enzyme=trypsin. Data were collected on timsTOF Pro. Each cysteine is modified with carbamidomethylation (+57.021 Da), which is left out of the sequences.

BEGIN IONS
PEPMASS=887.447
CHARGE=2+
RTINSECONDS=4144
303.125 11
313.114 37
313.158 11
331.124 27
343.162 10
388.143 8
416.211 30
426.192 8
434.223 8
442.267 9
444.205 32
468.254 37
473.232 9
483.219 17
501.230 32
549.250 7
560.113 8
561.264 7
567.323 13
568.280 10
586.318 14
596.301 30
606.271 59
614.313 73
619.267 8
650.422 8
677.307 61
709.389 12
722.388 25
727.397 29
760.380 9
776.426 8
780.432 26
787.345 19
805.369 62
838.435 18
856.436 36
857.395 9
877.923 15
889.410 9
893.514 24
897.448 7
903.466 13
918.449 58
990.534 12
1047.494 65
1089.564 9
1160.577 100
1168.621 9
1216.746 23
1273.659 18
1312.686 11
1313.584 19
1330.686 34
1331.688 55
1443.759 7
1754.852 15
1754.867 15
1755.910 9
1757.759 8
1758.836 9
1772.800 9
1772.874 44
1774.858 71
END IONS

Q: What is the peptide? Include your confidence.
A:
  GDSAIGILELQAGDTEGK - confident

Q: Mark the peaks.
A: b(4)-18 = 313.114, b(4) = 331.124, y(4)-18 = 416.211, b(5)-18 = 426.192, y(4) = 434.223, b(5) = 444.205, a(6) = 473.232, b(6)-18 = 483.219, b(6) = 501.230, y(5) = 549.250, a(7) = 586.318, b(7)-18 = 596.301, y(6) = 606.271, b(7) = 614.313, y(7) = 677.307, b(8)-18 = 709.389, y(14)^2+ = 722.388, b(8) = 727.397, y(8) = 805.369, b(9)-18 = 838.435, b(9) = 856.436, y(9) = 918.449, y(10) = 1047.494, y(11) = 1160.577, b(12) = 1168.621, y(12) = 1273.659, y(13)-18 = 1312.686, y(13) = 1330.686, y(13) 13C = 1331.688, y(14) = 1443.759

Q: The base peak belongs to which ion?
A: The identity of the m/z 1160.577 peak is y(11): the last 11 residues (LELQAGDTEGK), charge 1+.